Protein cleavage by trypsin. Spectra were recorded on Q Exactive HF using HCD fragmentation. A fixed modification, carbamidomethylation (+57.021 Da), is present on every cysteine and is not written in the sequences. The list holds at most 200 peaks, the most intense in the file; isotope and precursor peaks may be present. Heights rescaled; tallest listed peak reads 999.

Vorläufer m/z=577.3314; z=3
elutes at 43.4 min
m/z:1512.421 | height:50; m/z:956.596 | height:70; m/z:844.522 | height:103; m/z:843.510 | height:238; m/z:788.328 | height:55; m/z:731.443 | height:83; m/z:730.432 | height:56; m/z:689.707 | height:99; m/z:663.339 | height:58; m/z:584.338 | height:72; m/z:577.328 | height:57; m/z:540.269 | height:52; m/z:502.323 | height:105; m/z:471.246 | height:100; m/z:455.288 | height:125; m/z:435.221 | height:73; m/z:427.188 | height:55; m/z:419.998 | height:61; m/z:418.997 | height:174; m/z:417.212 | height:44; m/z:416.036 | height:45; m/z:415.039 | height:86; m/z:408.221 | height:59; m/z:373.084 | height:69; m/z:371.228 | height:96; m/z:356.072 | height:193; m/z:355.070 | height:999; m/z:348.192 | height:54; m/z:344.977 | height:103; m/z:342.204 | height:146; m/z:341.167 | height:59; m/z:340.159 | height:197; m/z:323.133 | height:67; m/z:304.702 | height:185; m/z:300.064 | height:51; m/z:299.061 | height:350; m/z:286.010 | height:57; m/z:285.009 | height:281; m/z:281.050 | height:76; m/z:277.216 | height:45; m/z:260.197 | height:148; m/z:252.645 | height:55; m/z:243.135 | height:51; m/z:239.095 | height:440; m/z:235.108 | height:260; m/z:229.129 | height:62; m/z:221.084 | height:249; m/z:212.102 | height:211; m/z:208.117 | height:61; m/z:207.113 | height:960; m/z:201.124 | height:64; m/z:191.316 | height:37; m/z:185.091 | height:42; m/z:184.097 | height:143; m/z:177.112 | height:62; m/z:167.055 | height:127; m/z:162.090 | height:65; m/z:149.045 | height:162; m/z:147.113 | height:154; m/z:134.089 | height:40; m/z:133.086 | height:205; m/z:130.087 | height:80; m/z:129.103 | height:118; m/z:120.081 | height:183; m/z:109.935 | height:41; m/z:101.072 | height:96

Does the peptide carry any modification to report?
Affirmative: succinylation on K10.

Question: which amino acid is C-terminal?
K, that is, lysine.

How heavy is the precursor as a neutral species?
1728.972 Da, the result of (m/z minus 1.00728) times 3.

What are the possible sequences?
SFLSPNQILK(succ)LEIK
Estimated probability: 99%

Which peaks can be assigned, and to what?
147.113 -> y1, 260.197 -> y2, 502.323 -> y4, 730.432 -> y5, 843.510 -> y6, 956.596 -> y7, 235.108 -> b2, 348.192 -> b3, 435.221 -> b4, 129.103 -> y1-H2O, 130.087 -> y1-NH3, 371.228 -> y3-H2O, 417.212 -> b4-H2O, 207.113 -> a2, 577.328 -> prec+++, 340.159 -> int. PNQ, 455.288 -> int. ILK(succ), 471.246 -> int. K(succ)LE, 101.072 -> Imm-Q, 120.081 -> Imm-F, 208.117 -> a2 isotope

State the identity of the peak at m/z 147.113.
The ion y1 gives the peak at m/z 147.113; it corresponds to the last residue (K), charge 1+.